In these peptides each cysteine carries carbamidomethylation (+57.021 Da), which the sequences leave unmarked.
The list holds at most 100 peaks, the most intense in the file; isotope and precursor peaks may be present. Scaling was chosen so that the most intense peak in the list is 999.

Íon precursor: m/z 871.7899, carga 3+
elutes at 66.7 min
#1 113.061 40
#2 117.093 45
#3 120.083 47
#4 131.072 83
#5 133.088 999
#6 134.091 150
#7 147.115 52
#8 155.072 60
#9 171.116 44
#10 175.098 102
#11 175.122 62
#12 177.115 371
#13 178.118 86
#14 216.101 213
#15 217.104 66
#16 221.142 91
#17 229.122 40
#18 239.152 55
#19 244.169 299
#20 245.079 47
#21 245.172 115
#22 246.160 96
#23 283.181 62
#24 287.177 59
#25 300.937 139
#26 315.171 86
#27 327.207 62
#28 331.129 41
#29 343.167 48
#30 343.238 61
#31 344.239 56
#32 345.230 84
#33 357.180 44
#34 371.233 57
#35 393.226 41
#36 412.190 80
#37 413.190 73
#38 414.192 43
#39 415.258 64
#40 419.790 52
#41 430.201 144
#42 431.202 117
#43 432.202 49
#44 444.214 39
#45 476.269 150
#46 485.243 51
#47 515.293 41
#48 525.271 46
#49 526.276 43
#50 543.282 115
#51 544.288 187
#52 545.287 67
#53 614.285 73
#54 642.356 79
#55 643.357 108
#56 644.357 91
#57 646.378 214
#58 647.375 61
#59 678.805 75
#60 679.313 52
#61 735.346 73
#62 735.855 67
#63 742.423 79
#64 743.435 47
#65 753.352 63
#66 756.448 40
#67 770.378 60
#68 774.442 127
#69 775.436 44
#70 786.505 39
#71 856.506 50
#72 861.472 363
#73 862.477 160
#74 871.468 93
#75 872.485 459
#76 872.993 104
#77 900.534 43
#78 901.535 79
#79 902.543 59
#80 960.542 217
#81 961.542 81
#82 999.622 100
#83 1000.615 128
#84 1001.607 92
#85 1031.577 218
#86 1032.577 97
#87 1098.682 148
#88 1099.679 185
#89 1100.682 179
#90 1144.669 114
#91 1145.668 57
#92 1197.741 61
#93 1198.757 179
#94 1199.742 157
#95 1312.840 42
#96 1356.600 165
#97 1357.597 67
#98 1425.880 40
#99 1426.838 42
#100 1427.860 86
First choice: IENQEGVDNIDEILAVSQGLMVAR
Match confidence: firm, 99%
Mods: none
Chemical formula: C110H185N31O40S
Error: +13.9 ppm
Matched intensity: 27%
Bonds covered: 15 of 23
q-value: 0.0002
Protein's organism: Brochothrix thermosphacta
Observed mass: 2612.348 Da
Order not fixed by the main ion series: I1-N3, G6-V7, D8-E12, G19-L20
Fragment ions: y8 (861.472), y10 (1031.577), y9 (960.542), y6 (646.378), b12 (1356.600), y8 13C (862.477), y4 (476.269), y7 (774.442), y11 (1144.669), y10 13C (1032.577), y2 (246.160), int. VSQ (315.171), y3 (345.230), y9 13C (961.542), y14-H2O++ (742.423), b5 (614.285), b12 13C (1357.597), b7-NH3 (753.352), y1 (175.122), b7 (770.378), int. LAVS (371.233), y11 13C (1145.668), b4 (485.243), int. DNI (343.167), b3 (357.180)

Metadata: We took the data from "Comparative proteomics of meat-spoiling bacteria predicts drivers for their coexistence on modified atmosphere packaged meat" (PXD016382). Sample details: material: bacterial cells; medium: meat simulation medium; time: exponential growth phase. Digest: trypsin. Instrument = Q Exactive HF-X; fragmentation = HCD.